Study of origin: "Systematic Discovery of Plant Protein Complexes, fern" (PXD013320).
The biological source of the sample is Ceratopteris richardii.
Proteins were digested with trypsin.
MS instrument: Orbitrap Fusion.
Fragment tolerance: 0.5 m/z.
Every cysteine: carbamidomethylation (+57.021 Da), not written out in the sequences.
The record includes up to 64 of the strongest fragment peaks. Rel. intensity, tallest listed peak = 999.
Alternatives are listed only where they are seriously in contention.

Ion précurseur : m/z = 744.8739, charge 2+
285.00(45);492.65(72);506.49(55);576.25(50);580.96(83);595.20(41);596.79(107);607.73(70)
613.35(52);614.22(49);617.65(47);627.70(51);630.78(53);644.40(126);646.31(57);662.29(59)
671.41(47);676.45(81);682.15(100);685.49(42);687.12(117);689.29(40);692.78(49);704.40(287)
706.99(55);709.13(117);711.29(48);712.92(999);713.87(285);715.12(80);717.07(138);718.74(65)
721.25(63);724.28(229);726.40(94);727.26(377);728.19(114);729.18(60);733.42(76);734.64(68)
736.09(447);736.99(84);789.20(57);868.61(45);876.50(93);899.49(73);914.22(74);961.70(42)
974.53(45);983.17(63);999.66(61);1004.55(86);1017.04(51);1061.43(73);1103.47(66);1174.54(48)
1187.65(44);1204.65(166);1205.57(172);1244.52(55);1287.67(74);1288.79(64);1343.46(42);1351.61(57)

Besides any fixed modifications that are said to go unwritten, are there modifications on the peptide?
Yes. On the peptide: oxidation on M2.

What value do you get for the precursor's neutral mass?
Subtract 1.00728 from the m/z and multiply the result by 2: 1487.733 Da.

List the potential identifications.
HM(+15.99)TVQSLTEEGLK (0.99)

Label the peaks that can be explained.
736.09 (precursor-H2O 2+), 1204.65 (y11), 876.50 (y8), 1004.55 (y9), 676.45 (y6 or y12 2+), 1351.61 (y12), 613.35 (b5), 285.00 (b2), 1187.65 (y11-NH3), 595.20 (b5-H2O)

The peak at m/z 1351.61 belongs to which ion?
The annotation at m/z 1351.61 is y12, which stands for the last 12 residues (MTVQSLTEEGLK), charge 1+.

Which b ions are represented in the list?
b2 and b5.

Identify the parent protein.
histidinol dehydrogenase (KP509_29G061700, A0A8T2R976), residues 457 to 469.